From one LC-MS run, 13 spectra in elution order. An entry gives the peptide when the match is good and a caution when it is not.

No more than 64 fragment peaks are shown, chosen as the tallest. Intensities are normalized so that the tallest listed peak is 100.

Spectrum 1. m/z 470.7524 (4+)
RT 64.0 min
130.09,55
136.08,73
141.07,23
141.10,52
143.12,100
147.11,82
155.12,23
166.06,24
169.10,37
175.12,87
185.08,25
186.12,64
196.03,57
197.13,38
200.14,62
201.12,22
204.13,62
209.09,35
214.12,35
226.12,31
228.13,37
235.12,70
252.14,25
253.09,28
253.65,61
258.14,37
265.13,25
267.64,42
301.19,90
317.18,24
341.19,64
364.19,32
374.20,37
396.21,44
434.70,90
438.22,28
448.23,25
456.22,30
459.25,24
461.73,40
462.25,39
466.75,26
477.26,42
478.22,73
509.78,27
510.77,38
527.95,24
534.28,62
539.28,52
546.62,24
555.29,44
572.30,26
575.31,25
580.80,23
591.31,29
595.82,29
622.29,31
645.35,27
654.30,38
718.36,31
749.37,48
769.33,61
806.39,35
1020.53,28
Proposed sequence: (cam)-NKPHVNIGTIGHVDHGK
Confidence: low, 50%
Not ruled out: NKPH(cam)VNIGTIGHVDHGK, very low, 20%
Fragment assignments, assuming the first: 147.11 (y1) | 204.13 (y2) | 341.19 (y3) | 456.22 (y4) | 555.29 (y5) | 749.37 (y7) | 1020.53 (y10) | 510.77 (y10²⁺) | 534.28 (b4) | 267.64 (b4²⁺) | 317.18 (b5²⁺) | 374.20 (b6²⁺) | 459.25 (b8²⁺) | 509.78 (b9²⁺) | 130.09 (y1-NH3) | 186.12 (y2-H2O)

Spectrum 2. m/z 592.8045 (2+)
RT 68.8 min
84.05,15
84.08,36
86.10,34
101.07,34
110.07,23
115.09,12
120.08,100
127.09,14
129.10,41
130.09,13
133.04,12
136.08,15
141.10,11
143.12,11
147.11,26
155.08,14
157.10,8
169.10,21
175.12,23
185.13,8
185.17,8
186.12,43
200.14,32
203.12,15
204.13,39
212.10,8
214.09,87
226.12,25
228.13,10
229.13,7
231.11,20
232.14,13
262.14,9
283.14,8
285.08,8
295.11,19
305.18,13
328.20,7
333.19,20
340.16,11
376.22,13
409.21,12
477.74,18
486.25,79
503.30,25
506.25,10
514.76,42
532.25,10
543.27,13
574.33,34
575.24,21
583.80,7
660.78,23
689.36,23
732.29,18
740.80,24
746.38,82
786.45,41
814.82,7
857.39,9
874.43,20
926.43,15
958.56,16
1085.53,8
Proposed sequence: VGGPQGDAGLTGR
Confidence: very high, 99%
Not ruled out: none
Modifications: none
Molecular formula: C48H81N17O18
Theoretical neutral mass: 1183.5945 Da
Fragment assignments: 175.12 (y1) | 232.14 (y2) | 333.19 (y3) | 503.30 (y5) | 574.33 (y6) | 689.36 (y7) | 746.38 (y8) | 874.43 (y9) | 486.25 (y10²⁺) | 514.76 (y11²⁺) | 1085.53 (y12) | 543.27 (y12²⁺) | 157.10 (b2) | 477.74 (y10-NH3²⁺) | 506.25 (y11-NH3²⁺) | 129.10 (a2) | 186.12 (a3) | 583.80 (precursor-H2O²⁺) | 212.10 (int GGP) | 283.14 (int GPQ) | 340.16 (int GGPQ) | 84.05 (Imm-Q-NH3) | 86.10 (Imm-L/I) | 101.07 (Imm-Q)

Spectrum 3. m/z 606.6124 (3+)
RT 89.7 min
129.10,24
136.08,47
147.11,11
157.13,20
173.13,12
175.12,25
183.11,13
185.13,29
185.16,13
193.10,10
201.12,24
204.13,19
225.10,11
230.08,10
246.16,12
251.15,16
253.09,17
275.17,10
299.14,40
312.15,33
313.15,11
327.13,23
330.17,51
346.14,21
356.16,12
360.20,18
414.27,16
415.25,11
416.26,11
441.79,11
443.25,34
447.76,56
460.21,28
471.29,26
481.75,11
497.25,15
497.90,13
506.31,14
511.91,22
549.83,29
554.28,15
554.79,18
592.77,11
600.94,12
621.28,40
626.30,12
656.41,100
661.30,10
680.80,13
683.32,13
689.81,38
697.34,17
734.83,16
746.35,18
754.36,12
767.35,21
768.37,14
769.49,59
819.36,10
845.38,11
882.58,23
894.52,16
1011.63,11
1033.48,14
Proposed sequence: YYLH(cam)SAEEAAEHNAR
Confidence: very low, 30%
Not ruled out: YYLHSAEE(cam)AAEHNAR, very low, 20%; YYLHSAE(cam)EAAEHNAR, very low, 15%; YYLHSAEEAAEH(cam)NAR, very low, 5%
Fragment assignments, assuming the first: 175.12 (y1) | 246.16 (y2) | 360.20 (y3) | 626.30 (y5) | 697.34 (y6) | 768.37 (y7) | 592.77 (y11²⁺) | 689.81 (y12²⁺) | 460.21 (y12³⁺) | 746.35 (y13²⁺) | 497.90 (y13³⁺) | 327.13 (b2) | 680.80 (y12-H2O²⁺) | 819.36 (y14-NH3²⁺) | 299.14 (a2) | 600.94 (precursor-NH3³⁺) | 136.08 (Imm-Y)

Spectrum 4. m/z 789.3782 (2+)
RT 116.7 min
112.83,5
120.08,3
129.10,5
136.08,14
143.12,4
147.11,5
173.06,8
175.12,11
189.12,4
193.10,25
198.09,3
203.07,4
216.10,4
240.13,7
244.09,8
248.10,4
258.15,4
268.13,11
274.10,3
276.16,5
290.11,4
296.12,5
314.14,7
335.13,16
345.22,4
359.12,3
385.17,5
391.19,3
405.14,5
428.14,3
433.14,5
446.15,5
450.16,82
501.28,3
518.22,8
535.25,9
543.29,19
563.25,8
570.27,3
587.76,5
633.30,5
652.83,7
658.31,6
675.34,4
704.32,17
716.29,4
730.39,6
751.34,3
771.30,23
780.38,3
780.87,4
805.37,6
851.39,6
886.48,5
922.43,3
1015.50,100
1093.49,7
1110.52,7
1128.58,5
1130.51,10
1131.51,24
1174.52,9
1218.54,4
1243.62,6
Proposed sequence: (cam)-YNDIPLTPSESER
Confidence: moderate, 70%
Not ruled out: none
Fragment assignments: 175.12 (y1) | 391.19 (y3) | 704.32 (y6) | 805.37 (y7) | 1015.50 (y9) | 1128.58 (y10) | 1243.62 (y11) | 335.13 (b2) | 450.16 (b3) | 563.25 (b4) | 433.14 (b3-NH3) | 193.10 (a1) | 535.25 (a4) | 296.12 (int PSE-H2O) | 314.14 (int PSE) | 136.08 (Imm-Y)

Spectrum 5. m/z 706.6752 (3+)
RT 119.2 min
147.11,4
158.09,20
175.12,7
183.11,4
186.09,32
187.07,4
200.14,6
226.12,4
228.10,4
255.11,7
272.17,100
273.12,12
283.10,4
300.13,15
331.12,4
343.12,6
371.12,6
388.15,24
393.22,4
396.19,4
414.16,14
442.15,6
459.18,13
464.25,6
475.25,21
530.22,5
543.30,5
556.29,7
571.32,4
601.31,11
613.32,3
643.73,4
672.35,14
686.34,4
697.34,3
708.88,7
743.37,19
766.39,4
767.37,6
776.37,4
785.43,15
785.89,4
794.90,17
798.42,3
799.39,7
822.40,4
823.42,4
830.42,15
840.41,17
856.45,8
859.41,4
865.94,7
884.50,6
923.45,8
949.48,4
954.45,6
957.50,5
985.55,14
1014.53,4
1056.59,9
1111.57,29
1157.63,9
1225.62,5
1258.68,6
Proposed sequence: (cam)-TNDAAGDGTTTATVLAHAM(ox)VK
Confidence: moderate, 70%
Not ruled out: none
Fragment assignments: 147.11 (y1) | 393.22 (y3) | 464.25 (y4) | 601.31 (y5) | 672.35 (y6) | 785.43 (y7) | 884.50 (y8) | 985.55 (y9) | 1056.59 (y10) | 1157.63 (y11) | 1258.68 (y12) | 708.88 (y14²⁺) | 766.39 (y15²⁺) | 794.90 (y16²⁺) | 830.42 (y17²⁺) | 865.94 (y18²⁺) | 923.45 (y19²⁺) | 273.12 (b2) | 388.15 (b3) | 459.18 (b4) | 530.22 (b5) | 785.89 (y16-H2O²⁺) | 798.42 (y17-CH4SO²⁺) | 255.11 (b2-H2O) | 371.12 (b3-NH3) | 442.15 (b4-NH3) | 331.12 (int GDGT)

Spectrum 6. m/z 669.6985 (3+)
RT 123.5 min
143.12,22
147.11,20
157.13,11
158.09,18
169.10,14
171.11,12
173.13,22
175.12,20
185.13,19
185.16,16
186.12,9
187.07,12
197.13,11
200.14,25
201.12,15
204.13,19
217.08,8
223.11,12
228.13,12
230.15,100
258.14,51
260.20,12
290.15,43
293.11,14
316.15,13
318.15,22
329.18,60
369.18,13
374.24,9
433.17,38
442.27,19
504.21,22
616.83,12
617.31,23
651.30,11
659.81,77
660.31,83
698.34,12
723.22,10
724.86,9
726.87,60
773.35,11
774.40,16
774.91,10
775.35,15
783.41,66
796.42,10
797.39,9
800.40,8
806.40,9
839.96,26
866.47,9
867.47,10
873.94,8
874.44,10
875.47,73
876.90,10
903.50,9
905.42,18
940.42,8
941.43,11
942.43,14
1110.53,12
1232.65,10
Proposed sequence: (cam)-TVAIIGYGSQGHAHALNLK
Confidence: low, 45%
Not ruled out: none
Fragment assignments: 147.11 (y1) | 260.20 (y2) | 374.24 (y3) | 1232.65 (y12) | 616.83 (y12²⁺) | 726.87 (y14²⁺) | 783.41 (y15²⁺) | 839.96 (y16²⁺) | 875.47 (y17²⁺) | 258.14 (b2) | 329.18 (b3) | 442.27 (b4) | 866.47 (y17-H2O²⁺) | 230.15 (a2) | 143.12 (int VA-CO) | 157.13 (int AI-CO) | 171.11 (int VA) | 185.13 (int AI) | 200.14 (int LN-CO) | 228.13 (int LN)

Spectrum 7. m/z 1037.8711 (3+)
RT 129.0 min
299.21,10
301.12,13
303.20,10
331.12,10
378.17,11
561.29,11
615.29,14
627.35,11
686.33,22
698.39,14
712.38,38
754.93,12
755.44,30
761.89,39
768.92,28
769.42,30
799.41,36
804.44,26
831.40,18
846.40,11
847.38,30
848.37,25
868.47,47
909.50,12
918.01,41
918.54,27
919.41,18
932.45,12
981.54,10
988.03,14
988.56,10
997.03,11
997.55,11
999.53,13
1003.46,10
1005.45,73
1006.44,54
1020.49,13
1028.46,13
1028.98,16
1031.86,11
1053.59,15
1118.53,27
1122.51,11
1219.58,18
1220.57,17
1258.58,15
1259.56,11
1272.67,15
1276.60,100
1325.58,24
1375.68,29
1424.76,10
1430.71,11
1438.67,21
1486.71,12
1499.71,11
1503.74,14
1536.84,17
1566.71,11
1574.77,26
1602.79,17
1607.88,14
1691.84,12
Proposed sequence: IKEQAK(cm)PIADSNAIAQVGTISAGNDEEVGK
Confidence: very low, 20%
Not ruled out: IK(cm)EQAKPIADSNAIAQVGTISAGNDEEVGK, very low, 15%
Fragment assignments, assuming the first: 303.20 (y3) | 561.29 (y5) | 847.38 (y8) | 1005.45 (y10) | 1118.53 (y11) | 1219.58 (y12) | 1276.60 (y13) | 1375.68 (y14) | 1503.74 (y15) | 1574.77 (y16) | 1424.76 (b13) | 769.42 (b14²⁺) | 997.55 (b19²⁺) | 1258.58 (y13-H2O) | 1259.56 (y13-NH3) | 1486.71 (y15-NH3) | 1028.98 (y21-H2O²⁺) | 909.50 (b17-H2O²⁺) | 1031.86 (precursor-H2O³⁺)

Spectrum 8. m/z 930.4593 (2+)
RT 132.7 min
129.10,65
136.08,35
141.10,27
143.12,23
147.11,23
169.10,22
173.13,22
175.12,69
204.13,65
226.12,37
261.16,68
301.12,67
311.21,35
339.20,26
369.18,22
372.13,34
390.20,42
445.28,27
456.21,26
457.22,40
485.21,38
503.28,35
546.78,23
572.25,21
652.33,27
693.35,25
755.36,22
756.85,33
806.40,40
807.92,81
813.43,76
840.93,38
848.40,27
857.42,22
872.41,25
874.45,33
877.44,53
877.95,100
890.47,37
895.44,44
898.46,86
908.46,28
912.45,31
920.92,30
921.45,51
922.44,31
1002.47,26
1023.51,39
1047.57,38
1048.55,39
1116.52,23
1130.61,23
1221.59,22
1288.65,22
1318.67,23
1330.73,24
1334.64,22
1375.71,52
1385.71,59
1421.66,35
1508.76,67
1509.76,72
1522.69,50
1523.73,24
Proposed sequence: M(ox)SHISTGGGASLELLE(cam)GK
Confidence: moderate, 70%
Not ruled out: none
Fragment assignments: 147.11 (y1) | 204.13 (y2) | 390.20 (y3) | 503.28 (y4) | 1130.61 (y11) | 1375.71 (y14) | 813.43 (y16²⁺) | 372.13 (b3) | 485.21 (b4) | 572.25 (b5) | 857.42 (b17²⁺) | 129.10 (y1-H2O) | 848.40 (b17-H2O²⁺) | 457.22 (a4) | 898.46 (precursor-CH4SO²⁺) | 921.45 (precursor-H2O²⁺)

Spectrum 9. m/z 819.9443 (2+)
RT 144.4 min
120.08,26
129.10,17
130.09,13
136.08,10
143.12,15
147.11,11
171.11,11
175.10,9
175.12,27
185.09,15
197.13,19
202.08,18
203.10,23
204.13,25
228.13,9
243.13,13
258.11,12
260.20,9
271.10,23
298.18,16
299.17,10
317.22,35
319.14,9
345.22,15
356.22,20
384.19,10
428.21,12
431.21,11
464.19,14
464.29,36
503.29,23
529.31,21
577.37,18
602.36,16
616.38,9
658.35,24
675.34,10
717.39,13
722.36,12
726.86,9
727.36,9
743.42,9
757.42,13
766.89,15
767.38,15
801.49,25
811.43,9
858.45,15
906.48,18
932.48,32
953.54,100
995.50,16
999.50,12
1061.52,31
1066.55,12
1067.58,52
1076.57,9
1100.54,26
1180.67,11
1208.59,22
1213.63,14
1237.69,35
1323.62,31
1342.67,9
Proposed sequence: LGAFALAHN(deam)GNLVNAR
Confidence: low, 55%
Not ruled out: none
Fragment assignments: 175.12 (y1) | 743.42 (y7) | 858.45 (y8) | 995.50 (y9) | 1066.55 (y10) | 171.11 (b2) | 143.12 (a2) | 811.43 (precursor-NH3²⁺) | 120.08 (Imm-F)

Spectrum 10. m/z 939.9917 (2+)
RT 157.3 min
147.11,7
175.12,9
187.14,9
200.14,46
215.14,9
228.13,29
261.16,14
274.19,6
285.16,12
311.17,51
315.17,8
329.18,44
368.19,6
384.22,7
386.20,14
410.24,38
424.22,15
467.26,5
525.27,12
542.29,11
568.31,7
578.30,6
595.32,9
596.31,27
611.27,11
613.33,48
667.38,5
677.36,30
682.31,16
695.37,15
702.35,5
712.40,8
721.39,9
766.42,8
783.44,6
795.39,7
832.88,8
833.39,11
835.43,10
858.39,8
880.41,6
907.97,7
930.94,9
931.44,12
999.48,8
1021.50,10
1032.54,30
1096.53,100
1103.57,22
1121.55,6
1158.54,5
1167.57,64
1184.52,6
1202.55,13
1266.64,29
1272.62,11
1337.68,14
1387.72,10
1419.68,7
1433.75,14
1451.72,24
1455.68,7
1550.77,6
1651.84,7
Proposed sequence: no confident match

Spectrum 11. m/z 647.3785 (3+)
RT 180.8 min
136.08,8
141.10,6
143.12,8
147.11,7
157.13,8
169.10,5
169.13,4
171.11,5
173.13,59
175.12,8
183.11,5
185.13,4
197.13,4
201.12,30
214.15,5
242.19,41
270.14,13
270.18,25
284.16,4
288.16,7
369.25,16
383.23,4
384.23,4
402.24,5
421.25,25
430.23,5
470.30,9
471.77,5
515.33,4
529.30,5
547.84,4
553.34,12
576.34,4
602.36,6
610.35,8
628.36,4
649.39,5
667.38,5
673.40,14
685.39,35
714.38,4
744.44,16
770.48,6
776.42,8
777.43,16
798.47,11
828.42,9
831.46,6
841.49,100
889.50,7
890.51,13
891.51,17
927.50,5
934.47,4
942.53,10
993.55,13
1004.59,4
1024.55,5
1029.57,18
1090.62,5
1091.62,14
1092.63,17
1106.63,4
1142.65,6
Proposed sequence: (cam)-VIVTTGGILSTPAASNLIR
Confidence: moderate, 70%
Not ruled out: none
Fragment assignments: 175.12 (y1) | 515.33 (y4) | 602.36 (y5) | 673.40 (y6) | 744.44 (y7) | 841.49 (y8) | 421.25 (y8²⁺) | 942.53 (y9) | 471.77 (y9²⁺) | 1029.57 (y10) | 1142.65 (y11) | 270.18 (b2) | 369.25 (b3) | 470.30 (b4) | 628.36 (b6) | 685.39 (b7) | 798.47 (b8) | 777.43 (y16-H2O²⁺) | 553.34 (b5-H2O) | 610.35 (b6-H2O) | 667.38 (b7-H2O) | 242.19 (a2) | 141.10 (int PA-CO) | 143.12 (int GI-CO) | 169.10 (int PA) | 171.11 (int GI) | 173.13 (int VT-CO) | 183.11 (int VT-H2O) | 201.12 (int VT) | 270.14 (int TPA)

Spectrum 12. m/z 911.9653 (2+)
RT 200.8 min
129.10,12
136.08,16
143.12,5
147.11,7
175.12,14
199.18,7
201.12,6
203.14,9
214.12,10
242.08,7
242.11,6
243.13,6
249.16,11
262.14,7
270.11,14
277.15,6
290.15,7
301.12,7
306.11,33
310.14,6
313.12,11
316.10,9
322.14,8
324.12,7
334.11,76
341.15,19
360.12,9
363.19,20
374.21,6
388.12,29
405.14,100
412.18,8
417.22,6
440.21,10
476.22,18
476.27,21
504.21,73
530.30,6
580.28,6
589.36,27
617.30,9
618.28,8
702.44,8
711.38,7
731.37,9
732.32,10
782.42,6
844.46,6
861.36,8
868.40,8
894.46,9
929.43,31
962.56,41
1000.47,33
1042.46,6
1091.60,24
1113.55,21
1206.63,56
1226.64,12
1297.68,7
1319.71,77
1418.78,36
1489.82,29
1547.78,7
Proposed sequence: (cam)-M(ox)EAVLDEPYILLTDK
Confidence: low, 45%
Not ruled out: M(ox)E(cam)AVLDEPYILLTDK, very low, 30%
Fragment assignments, assuming the first: 147.11 (y1) | 262.14 (y2) | 363.19 (y3) | 476.27 (y4) | 589.36 (y5) | 702.44 (y6) | 962.56 (y8) | 1091.60 (y9) | 1206.63 (y10) | 1319.71 (y11) | 1418.78 (y12) | 1489.82 (y13) | 334.11 (b2) | 405.14 (b3) | 504.21 (b4) | 617.30 (b5) | 732.32 (b6) | 861.36 (b7) | 129.10 (y1-H2O) | 270.11 (b2-CH4SO) | 316.10 (b2-H2O) | 341.15 (b3-CH4SO) | 440.21 (b4-CH4SO) | 306.11 (a2) | 476.22 (a4) | 249.16 (int YI-CO) | 277.15 (int YI) | 374.21 (int PYI) | 136.08 (Imm-Y)

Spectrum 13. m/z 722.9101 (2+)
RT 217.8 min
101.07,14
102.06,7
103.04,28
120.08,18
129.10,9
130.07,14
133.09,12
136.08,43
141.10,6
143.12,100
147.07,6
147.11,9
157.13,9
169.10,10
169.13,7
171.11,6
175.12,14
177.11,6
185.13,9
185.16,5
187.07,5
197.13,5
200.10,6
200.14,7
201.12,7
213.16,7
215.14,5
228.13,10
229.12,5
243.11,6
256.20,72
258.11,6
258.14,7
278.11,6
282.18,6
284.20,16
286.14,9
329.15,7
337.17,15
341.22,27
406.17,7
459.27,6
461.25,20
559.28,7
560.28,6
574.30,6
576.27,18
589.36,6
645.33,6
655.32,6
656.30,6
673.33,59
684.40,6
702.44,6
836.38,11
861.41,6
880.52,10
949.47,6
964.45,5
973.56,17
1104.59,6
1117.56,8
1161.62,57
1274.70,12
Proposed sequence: (cam)-ILGMGDVLTLVEK
Confidence: moderate, 80%
Not ruled out: none
Fragment assignments: 147.11 (y1) | 589.36 (y5) | 702.44 (y6) | 973.56 (y9) | 1104.59 (y10) | 1161.62 (y11) | 1274.70 (y12) | 171.11 (b1) | 284.20 (b2) | 341.22 (b3) | 129.10 (y1-H2O) | 258.14 (y2-H2O) | 143.12 (a1) | 256.20 (a2) | 102.06 (Imm-E)

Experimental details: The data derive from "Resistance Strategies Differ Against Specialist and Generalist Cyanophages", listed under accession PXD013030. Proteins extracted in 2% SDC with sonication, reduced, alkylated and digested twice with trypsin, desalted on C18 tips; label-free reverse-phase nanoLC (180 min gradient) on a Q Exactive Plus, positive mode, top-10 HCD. Sample conditions: organism: Synechococcus; treatment: cyanophage infection. Peptides were generated by digestion with trypsin. Method used for fragmentation: HCD.